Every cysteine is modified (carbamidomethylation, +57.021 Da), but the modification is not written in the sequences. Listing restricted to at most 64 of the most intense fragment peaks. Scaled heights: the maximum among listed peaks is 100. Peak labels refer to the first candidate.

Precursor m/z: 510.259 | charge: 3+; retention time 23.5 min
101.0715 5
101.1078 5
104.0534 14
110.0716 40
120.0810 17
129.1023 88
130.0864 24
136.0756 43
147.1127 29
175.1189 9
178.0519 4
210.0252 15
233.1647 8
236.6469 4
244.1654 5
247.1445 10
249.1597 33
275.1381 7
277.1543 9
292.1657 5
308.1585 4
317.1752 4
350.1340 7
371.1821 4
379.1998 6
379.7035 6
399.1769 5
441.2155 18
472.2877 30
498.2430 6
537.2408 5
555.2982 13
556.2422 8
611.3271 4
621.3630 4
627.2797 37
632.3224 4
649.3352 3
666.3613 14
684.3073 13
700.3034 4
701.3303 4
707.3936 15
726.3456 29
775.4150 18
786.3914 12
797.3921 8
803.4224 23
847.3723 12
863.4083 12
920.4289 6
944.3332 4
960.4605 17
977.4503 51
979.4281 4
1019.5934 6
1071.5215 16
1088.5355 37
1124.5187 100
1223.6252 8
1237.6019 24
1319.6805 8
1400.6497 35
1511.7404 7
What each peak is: 101.1078 -> a_1 | 104.0534 -> immonium M | 110.0716 -> immonium H | 120.0810 -> immonium F | 129.1023 -> y_1-H2O | 130.0864 -> y_1-NH3 | 136.0756 -> immonium Y | 147.1127 -> y_1 | 249.1597 -> int. YI-CO | 275.1381 -> b_2-NH3 | 277.1543 -> int. YI | 292.1657 -> b_2 | 350.1340 -> int. ADY | 399.1769 -> int. FGGH | 441.2155 -> y_3 | 556.2422 -> y_4 | 627.2797 -> y_5 | 649.3352 -> b_6-NH3 | 666.3613 -> b_6 | 726.3456 -> y_6 | 786.3914 -> b_7-NH3 | 803.4224 -> b_7 | 863.4083 -> y_7 | 920.4289 -> y_8 | 977.4503 -> y_9 | 1071.5215 -> b_10-NH3 | 1124.5187 -> y_10 | 1237.6019 -> y_11
ID: KYIFGGHVADYMK (prob. 0.99)
Calculated monoisotopic mass: 1527.7544 Da; Explained intensity: 66%; Bond coverage: 10 of 12; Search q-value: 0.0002; Protein's organism: Acanthamoeba castellanii; Order not fixed by the main ion series: K1-Y2, Y11-M12

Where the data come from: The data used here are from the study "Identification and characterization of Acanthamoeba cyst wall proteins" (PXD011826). The biological material was derived from Acanthamoeba castellanii str. Neff. Sample details: strain: Neff; material: purified mature cyst walls. The peptides result from digestion with trypsin.